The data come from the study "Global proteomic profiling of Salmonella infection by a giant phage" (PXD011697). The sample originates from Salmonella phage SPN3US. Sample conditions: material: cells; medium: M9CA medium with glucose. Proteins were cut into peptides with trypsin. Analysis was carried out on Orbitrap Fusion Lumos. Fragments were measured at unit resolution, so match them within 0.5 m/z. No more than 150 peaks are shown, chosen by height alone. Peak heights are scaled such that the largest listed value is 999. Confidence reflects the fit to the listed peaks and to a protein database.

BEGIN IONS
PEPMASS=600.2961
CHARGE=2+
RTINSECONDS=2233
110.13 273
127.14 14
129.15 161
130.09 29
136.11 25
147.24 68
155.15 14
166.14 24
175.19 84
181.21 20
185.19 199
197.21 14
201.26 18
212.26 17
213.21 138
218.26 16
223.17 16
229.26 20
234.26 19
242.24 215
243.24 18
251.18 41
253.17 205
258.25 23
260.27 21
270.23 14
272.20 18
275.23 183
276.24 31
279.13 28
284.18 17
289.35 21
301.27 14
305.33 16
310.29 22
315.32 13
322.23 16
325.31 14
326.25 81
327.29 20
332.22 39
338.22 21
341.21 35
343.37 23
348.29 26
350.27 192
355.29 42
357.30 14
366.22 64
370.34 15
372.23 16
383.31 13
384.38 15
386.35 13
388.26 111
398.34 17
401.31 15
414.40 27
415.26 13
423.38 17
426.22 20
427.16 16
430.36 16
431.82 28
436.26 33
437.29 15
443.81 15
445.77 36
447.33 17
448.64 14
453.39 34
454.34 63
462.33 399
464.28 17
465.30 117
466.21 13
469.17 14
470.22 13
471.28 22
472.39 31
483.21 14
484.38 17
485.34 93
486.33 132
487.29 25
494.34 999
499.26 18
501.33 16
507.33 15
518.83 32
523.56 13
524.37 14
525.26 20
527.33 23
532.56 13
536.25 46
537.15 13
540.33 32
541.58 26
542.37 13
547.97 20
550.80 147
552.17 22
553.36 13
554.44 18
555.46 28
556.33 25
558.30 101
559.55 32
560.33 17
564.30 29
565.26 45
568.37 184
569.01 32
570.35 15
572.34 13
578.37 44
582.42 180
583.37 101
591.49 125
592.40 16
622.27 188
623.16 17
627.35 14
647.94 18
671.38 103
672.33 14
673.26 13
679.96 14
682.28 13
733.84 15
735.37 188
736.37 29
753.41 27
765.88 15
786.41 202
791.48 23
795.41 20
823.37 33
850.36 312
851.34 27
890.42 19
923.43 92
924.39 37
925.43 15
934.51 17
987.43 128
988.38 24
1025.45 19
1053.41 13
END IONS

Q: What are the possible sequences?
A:
1. VIHDIGEM[Oxidation]NR: firm

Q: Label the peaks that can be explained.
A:
110.13 → H immonium
175.19 → y1
185.19 → a2
213.21 → b2
332.22 → b3-H2O
350.27 → b3
436.26 → y3
465.30 → b4
466.21 → b4 13C
485.34 → y8-H2O++
494.34 → y8++
550.80 → y9++
565.26 → y4
578.37 → b5
591.49 → precursor-H2O++
622.27 → y5
623.16 → y5 13C
735.37 → y6
850.36 → y7
851.34 → y7 13C
987.43 → y8
988.38 → y8 13C

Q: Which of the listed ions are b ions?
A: b2, b3, b4 and b5.